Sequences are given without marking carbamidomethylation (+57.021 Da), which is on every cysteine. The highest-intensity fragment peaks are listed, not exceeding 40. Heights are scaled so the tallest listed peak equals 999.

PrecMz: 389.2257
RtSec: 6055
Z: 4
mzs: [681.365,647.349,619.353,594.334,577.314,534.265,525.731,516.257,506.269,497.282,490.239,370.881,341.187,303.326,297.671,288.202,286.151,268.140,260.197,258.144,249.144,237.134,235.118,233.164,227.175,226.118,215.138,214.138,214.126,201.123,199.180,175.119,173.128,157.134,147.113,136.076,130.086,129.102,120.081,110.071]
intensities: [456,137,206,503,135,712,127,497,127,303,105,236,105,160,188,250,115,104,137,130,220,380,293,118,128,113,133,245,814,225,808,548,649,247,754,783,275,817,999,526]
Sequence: ERFTILISPHVNK
Probability: 99%
Modifications: none | Formula: C71H116N20O19 | Error: +0.7 ppm | Bonds covered: 7 of 12
What each peak is:
* 147.113 = y1
* 497.282 = y4
* 249.144 = y4^2
* 594.334 = y5
* 297.671 = y5^2
* 681.365 = y6
* 341.187 = y6^2
* 286.151 = b2
* 534.265 = b4
* 647.349 = b5
* 129.102 = y1-H2O
* 130.086 = y1-NH3
* 268.140 = b2-H2O
* 516.257 = b4-H2O
* 506.269 = a4
* 619.353 = a5
* 173.128 = int IS-CO
* 199.180 = int IL-CO
* 201.123 = int IS
* 215.138 = int TI
* 227.175 = int IL
* 235.118 = int PH
* 237.134 = int HV
* 110.071 = imm. H
* 120.081 = imm. F

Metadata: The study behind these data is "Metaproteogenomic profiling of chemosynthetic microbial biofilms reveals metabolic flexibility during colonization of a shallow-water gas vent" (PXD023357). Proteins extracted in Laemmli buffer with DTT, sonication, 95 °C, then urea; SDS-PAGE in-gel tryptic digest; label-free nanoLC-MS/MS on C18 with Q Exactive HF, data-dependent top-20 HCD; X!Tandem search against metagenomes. Sample details: organism: microbial mat metagenome (Epsilon- and Gammaproteobacteria); material: filamentous microbial biofilm; setting: shallow-water marine gas vent, about 3 m depth; extract: total protein, Laemmli buffer and urea, in-gel trypsin digest; method: label-free nanoLC-MS/MS, C18, Q Exactive HF, data-dependent acquisition. Enzymatic digestion was performed using trypsin.